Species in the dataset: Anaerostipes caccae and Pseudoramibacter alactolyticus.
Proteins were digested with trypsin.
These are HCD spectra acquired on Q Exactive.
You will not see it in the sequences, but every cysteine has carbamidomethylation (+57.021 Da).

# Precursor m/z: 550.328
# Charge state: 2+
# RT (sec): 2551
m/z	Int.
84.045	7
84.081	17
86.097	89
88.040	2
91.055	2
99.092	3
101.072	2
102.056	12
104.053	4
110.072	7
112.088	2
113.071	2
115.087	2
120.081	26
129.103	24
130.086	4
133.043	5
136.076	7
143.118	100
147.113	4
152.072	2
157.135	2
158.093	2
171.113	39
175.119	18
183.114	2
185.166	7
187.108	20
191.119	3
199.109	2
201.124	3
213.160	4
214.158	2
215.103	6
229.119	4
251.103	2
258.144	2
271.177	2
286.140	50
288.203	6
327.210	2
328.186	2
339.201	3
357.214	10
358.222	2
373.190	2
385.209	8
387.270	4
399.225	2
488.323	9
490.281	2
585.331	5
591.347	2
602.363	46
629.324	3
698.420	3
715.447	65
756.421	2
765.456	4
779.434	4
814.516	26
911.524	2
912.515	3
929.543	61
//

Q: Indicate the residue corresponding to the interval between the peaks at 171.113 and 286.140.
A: It works out to 115.027, which fits aspartate (D) (residue mass 115.027).

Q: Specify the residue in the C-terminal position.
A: Residue: arginine (R).

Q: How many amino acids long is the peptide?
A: 10 residues in total.

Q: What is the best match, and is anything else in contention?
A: GIDVINTVLR (prob. 99%)

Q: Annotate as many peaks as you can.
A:
- 86.097: imm L/I
- 88.040: imm D
- 112.088: imm R-NH3
- 143.118: a2
- 158.093: y1-NH3
- 171.113: b2
- 175.119: y1
- 183.114: int(TV-H2O)
- 185.166: int(VI-CO)
- 187.108: int(DV-CO)
- 201.124: int(TV)
- 213.160: int(VI)
- 215.103: int(DV)
- 229.119: int(ID)
- 258.144: a3
- 271.177: y2-NH3
- 286.140: b3
- 288.203: y2
- 328.186: int(IDV)
- 357.214: a4
- 385.209: b4
- 387.270: y3
- 488.323: y4
- 585.331: y5-NH3
- 602.363: y5
- 698.420: y6-NH3
- 715.447: y6
- 814.516: y7
- 911.524: y8-H2O
- 912.515: y8-NH3
- 929.543: y8